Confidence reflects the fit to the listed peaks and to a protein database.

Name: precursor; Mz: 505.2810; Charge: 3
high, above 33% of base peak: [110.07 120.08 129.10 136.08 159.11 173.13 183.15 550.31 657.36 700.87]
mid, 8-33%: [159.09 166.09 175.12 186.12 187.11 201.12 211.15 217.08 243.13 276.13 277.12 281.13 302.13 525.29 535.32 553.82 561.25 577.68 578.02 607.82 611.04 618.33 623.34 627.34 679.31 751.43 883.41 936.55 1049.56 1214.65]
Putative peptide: LSVDYGKKSKLEF (confident)
PTMs: none
Elemental formula: C70H112N16O21
Calculated monoisotopic mass: 1512.8188 Da
Error: +1.6 ppm
Matched intensity: 59%
Bonds covered: 9 of 12
Peaks accounted for:
y12++: 700.87
imm(F): 120.08
a2+: 173.13
int(SV-CO): 159.11
y9++: 550.31
y11++: 657.36
imm(Y): 136.08
y2-H2O+: 277.12
b2+: 201.12
y10++: 607.82
int(SVD): 302.13
int(GK): 186.12
int(SV): 187.11
y1+: 166.09
y8+: 936.55
y6+: 751.43
y10+: 1214.65
int(LE): 243.13
y5+: 623.34
b10++: 553.82

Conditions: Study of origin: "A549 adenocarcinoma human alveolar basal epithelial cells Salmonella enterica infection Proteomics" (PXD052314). Organisms in this study: Escherichia coli and Homo sapiens. Experimental condition: strain: A549; material: cells. Enzyme: none (no digestion step). Fragmentation: HCD; instrument: Orbitrap Exploris 480.